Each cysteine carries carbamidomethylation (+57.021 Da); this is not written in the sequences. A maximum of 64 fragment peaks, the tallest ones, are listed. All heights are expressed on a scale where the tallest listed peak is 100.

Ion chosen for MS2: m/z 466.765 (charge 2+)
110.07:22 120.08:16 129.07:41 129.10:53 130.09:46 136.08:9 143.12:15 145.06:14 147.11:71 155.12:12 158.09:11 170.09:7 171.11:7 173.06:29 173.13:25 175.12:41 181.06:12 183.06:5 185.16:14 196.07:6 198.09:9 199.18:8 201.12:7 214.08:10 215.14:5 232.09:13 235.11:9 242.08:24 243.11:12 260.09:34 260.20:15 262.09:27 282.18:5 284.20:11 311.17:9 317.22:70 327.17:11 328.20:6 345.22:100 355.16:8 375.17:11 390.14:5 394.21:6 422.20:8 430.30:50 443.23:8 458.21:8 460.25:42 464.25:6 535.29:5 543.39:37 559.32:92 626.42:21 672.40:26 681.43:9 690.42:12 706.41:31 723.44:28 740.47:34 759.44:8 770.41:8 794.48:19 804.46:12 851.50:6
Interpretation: GANM(ox)LLGLK
Conf.: very high
Lower-ranked matches: none close
PTMs: oxidation on M4; Formula: C40H73N11O12S; Bond coverage: 7 of 8; Order not shown by the fragments: G1-A2
Explained peaks:
b2: 129.07
y1-H2O: 129.10
y1-NH3: 130.09
y1: 147.11
b3: 243.11
y2: 260.20
LLG internal: 284.20
y3: 317.22
NM(ox)L internal: 375.17
b4: 390.14
y4: 430.30
y5: 543.39
y6-CH4SO: 626.42
y6: 690.42
y7-CH4SO: 740.47
y7: 804.46

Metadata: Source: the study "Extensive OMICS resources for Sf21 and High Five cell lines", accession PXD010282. The study covers Spodoptera frugiperda and Trichoplusia ni. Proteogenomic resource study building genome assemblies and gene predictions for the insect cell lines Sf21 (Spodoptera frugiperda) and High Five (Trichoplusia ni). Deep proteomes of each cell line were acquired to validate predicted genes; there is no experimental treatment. Experimental condition: strain: Sf21; material: cells; extract: tryptic peptides, high pH reversed-phase prefractionated; method: MaxQuant Andromeda peak list, HCD FTMS. Digest: trypsin. Processing: isotope clusters collapsed and converted to charge 1; other peaks left as measured.